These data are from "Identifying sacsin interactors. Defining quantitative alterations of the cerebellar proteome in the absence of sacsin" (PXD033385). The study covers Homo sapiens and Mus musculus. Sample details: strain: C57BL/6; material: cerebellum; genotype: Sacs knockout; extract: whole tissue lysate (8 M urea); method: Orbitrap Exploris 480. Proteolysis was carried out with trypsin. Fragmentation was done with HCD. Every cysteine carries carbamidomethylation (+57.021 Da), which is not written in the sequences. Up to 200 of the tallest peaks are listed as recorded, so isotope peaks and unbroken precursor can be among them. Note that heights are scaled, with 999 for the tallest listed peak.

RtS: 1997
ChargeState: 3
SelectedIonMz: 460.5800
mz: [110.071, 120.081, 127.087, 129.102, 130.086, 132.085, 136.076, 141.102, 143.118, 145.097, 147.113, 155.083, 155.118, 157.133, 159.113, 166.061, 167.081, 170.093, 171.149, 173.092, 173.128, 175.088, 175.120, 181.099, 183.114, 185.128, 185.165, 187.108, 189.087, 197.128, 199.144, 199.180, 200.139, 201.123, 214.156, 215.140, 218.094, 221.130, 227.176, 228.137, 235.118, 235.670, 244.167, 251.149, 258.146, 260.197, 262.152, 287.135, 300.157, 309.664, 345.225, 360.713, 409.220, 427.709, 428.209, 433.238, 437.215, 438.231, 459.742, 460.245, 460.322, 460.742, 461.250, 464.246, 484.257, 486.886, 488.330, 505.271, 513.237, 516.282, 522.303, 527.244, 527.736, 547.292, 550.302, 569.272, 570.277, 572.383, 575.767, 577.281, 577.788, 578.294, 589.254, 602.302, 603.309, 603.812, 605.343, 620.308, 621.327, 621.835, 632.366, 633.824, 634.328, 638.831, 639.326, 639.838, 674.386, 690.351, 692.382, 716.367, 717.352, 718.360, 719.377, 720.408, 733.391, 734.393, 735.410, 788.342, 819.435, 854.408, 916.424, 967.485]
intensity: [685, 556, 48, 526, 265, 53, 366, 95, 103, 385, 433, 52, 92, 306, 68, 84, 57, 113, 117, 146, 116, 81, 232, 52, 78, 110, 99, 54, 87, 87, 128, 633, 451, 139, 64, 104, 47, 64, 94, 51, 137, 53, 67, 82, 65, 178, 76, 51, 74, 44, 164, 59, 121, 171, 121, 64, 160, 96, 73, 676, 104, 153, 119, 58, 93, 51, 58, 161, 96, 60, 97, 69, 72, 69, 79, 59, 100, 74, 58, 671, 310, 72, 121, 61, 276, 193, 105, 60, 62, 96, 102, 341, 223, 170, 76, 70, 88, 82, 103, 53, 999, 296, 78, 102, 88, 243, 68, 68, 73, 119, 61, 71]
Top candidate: IIGELHPDDRSK
ID confidence: 99%
PTMs: none
Elemental formula: C59H98N18O20
Precursor mass error: -1.7 ppm
Protein: Cytochrome b5 (Cyb5a, P56395)
Position in protein: 80-91
Organism: Mus musculus
Observed mass: 1378.718 Da
Cleavage: one end was not made by the enzyme
Ion assignments: y1 (147.113); y4 (505.271); y5 (620.308); y6 (717.352); y7 (854.408); y7++ (427.709); y8 (967.485); y8++ (484.257); y10++ (577.281); y11++ (633.824); b2 (227.176); b8++ (438.231); y1-H2O (129.102); y1-NH3 (130.086); a2 (199.180); internal IGE (300.157); internal GELH (437.215); Imm-H (110.071); y7++ M+1 (428.209); y11++ M+1 (634.328); y6 M+1 (718.360)